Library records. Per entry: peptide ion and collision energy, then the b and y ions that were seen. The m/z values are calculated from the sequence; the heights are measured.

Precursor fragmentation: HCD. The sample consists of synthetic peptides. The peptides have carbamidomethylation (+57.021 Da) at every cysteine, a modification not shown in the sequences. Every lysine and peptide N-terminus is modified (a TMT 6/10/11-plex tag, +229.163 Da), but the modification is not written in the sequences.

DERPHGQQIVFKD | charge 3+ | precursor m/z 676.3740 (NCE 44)
* 134.04/30 y1
* 315.67/70 b3²⁺
* 345.20/550 b1
* 432.73/70 b5²⁺
* 461.24/270 b6²⁺
* 474.24/180 b2
* 491.30/280 y2
* 525.27/450 b7²⁺
* 589.30/1000 b8²⁺
* 630.34/110 b3
* 638.37/400 y3
* 645.84/300 b9²⁺
* 695.38/120 b10²⁺
* 737.44/250 y4
* 768.91/60 b11²⁺
* 777.44/40 y11²⁺
* 841.96/70 y12²⁺
* 850.52/90 y5
* 921.47/40 b6
* 978.58/30 y6
* 1049.53/50 b7
* 1163.66/40 y8
* 1177.59/50 b8
* 1553.88/50 y11

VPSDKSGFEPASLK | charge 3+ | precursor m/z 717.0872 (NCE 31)
* 329.24/1000 b1
* 376.28/222 y1
* 576.39/111 y3
* 628.35/222 b4
* 638.87/111 b8²⁺
* 703.39/667 b9²⁺
* 744.48/556 y5
* 761.46/444 y10²⁺
* 911.01/889 y13²⁺

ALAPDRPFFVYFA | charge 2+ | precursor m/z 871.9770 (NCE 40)
* 237.12/210 y2
* 301.21/950 b1
* 400.19/10 y3
* 414.29/710 b2
* 427.26/160 b6²⁺
* 475.78/20 b7²⁺
* 485.33/1000 b3
* 549.32/60 b8²⁺
* 582.38/10 b4
* 622.85/190 b9²⁺
* 672.39/160 b10²⁺
* 697.41/310 b5
* 753.92/90 b11²⁺
* 827.45/20 b12²⁺
* 853.51/30 b6
* 1046.55/290 y8
* 1244.70/40 b9
* 1258.63/180 y10
* 1329.66/120 y11
* 1343.77/30 b10
* 1442.75/150 y12

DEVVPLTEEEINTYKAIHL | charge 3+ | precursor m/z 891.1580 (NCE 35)
* 269.16/440 y2
* 345.20/60 b1
* 382.24/30 y3
* 405.77/10 y5²⁺
* 453.28/30 y4
* 474.24/140 b2
* 487.31/10 y6²⁺
* 537.83/20 y7²⁺
* 573.31/350 b3
* 594.85/30 y8²⁺
* 651.39/30 y9²⁺
* 672.38/1000 b4
* 769.43/30 b5
* 780.44/10 y11²⁺
* 810.54/50 y5
* 882.51/140 b6
* 973.60/50 y6
* 983.56/50 b7
* 1000.55/30 y15²⁺
* 1074.65/40 y7
* 1110.10/60 b15²⁺
* 1112.60/30 b8
* 1145.61/80 b16²⁺
* 1188.69/80 y8
* 1202.16/50 b17²⁺
* 1241.65/30 b9
* 1301.78/20 y9
* 1370.69/50 b10
* 1430.82/10 y10
* 1483.77/10 b11

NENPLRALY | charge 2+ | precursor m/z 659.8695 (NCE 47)
* 182.08/40 y1
* 295.17/20 y2
* 344.21/190 b1
* 473.26/420 b2
* 477.27/70 b6²⁺
* 522.30/50 y4
* 587.30/1000 b3
* 635.39/10 y5
* 684.35/80 b4
* 732.44/90 y6
* 797.44/80 b5
* 846.48/60 y7
* 953.54/10 b6
* 975.53/10 y8